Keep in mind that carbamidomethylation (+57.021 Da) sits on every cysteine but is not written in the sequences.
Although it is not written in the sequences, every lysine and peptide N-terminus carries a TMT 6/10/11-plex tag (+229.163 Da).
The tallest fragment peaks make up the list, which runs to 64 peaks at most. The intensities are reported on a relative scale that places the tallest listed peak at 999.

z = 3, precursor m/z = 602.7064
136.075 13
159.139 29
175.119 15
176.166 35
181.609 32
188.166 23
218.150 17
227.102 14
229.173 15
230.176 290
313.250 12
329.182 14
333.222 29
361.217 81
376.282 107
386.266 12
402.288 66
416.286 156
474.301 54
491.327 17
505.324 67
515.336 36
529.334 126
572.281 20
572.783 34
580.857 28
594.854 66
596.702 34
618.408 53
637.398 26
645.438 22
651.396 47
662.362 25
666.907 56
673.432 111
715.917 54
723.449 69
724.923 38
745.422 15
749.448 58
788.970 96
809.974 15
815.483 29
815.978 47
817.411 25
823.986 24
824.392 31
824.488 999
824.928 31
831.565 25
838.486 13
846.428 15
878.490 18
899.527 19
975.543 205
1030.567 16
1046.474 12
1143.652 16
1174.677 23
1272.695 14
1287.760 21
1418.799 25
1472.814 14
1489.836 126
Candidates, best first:
#1 MLKPEMIEK - almost certain, 99%
Mods: only the fixed ones | Chemical formula: C73[13C]12H147N14[15N]3O20S2 | Calculated mass: 1805.0763 Da | Intensity explained: 34% | Cleavages seen: 8 of 8 | Protein match: Bacterial non-heme ferritin (ftnA, P0A9A0) | Protein positions: 1-9 | Order taken from the database: none
Fragment annotation:
a1 333.22
b1 361.22
y1 376.28
b3(2+) 416.29
b2 474.30
y2 505.32
b5(2+) 529.33
b6(2+) 594.85
prec-H2O(3+) 596.70
y3 618.41
b7(2+) 651.40
y7(2+) 666.91
b8(2+) 715.92
y8(2+) 723.45
y4 749.45
b3 831.57
y5 878.49
y6 975.54

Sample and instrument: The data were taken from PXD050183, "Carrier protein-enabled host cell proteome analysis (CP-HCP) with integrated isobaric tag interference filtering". Organism: Escherichia coli. The study tests how a high-abundance recombinant protein (BSA) interferes with quantification of E. coli host cell proteins in TMT-multiplexed carrier-proteome experiments. It compares MS2 and MS3 (SPS with real-time search) acquisition methods and introduces an interference detection channel to flag co-isolation and co-fragmentation. Sample details: strain: DH5-alpha; material: cell lysate digest; medium: LB broth. For digestion, trypsin was used. Run on Orbitrap Fusion, fragmented with HCD.